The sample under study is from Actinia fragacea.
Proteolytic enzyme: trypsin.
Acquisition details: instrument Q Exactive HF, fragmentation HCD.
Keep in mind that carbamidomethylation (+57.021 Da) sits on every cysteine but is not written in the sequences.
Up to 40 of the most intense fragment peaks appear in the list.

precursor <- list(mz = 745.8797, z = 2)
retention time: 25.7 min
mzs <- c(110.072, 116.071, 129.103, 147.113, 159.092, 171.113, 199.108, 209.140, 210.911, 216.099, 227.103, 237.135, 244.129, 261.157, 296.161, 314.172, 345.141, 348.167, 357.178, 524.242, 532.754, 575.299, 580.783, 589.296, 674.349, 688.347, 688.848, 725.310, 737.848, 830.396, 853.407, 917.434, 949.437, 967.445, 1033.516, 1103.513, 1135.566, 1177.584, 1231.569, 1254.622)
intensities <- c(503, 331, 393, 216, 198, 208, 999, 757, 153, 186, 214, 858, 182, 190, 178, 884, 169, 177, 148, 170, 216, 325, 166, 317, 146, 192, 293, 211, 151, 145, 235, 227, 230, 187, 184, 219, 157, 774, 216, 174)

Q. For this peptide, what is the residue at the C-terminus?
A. The residue is proline (P).

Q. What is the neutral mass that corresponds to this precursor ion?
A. The value is 1489.745 Da, the product of (m/z − 1.00728) and 2.

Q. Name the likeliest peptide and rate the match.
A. {"HVETEEKNPLPTP": "firm"}

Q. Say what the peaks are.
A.
110.072 imm. H
116.071 y1
199.108 y2-H2O
209.140 a2
237.135 b2
296.161 y3-H2O
314.172 y3
348.167 b3-H2O
524.242 b9-NH3^2
532.754 b9^2
580.783 b10-NH3^2
589.296 b10^2
688.347 b12^2
688.848 b12^2 isotope
725.310 b6
853.407 b7
949.437 b8-H2O
967.445 b8
1177.584 b10
1254.622 y11

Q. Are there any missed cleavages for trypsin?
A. 1, after K7.